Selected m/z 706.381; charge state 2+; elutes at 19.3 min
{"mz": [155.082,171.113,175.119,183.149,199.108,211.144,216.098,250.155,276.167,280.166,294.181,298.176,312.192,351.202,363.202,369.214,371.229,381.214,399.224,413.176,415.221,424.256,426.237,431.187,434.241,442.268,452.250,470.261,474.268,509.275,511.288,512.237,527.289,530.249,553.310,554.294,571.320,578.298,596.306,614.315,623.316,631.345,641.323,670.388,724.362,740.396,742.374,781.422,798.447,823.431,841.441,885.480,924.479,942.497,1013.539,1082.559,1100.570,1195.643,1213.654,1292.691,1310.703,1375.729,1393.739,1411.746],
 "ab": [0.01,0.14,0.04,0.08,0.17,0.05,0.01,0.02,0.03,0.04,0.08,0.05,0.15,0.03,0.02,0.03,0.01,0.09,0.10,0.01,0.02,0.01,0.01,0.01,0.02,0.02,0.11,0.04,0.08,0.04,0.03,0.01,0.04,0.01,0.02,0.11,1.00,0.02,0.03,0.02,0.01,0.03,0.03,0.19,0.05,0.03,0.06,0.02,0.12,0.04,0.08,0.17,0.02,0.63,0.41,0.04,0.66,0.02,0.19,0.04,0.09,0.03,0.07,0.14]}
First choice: TPLSAGSQVPPTTR (0.99)
Mods: none
Molecular formula: C60H102N18O21
Calculated monoisotopic mass: 1410.7467 Da
Bonds covered: 12 of 13
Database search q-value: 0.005
Source protein: Carbohydrate binding domain cbm49 protein (ACA1_245650, L8GK98)
Position in protein: 265-278
Peak annotations:
a2: 171.113
y1: 175.119
internal PL-CO: 183.149
b2: 199.108
internal PL: 211.144
internal SQ: 216.098
y2: 276.167
internal PLS-H2O: 280.166
b3-H2O: 294.181
internal PLS: 298.176
b3: 312.192
internal PLSA: 369.214
a4: 371.229
b4-H2O: 381.214
b4: 399.224
internal PLSAG: 426.237
y8-H2O++: 434.241
a5: 442.268
b5-H2O: 452.250
b5: 470.261
y4: 474.268
b6-H2O: 509.275
y5-H2O: 553.310
y5-NH3: 554.294
y5: 571.320
b7-H2O: 596.306
b7: 614.315
y6: 670.388
b8-H2O: 724.362
b8: 742.374
y7-NH3: 781.422
y7: 798.447
b9-H2O: 823.431
b9: 841.441
y8: 885.480
y9: 942.497
y10: 1013.539
y11-H2O: 1082.559
y11: 1100.570
y12-H2O: 1195.643
y12: 1213.654
y13-H2O: 1292.691
y13: 1310.703
p: 1411.746

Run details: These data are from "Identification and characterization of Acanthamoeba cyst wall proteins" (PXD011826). organism=Acanthamoeba castellanii str. Neff. Sample conditions: strain: Neff; material: purified mature cyst walls. Protein digestion was performed with trypsin.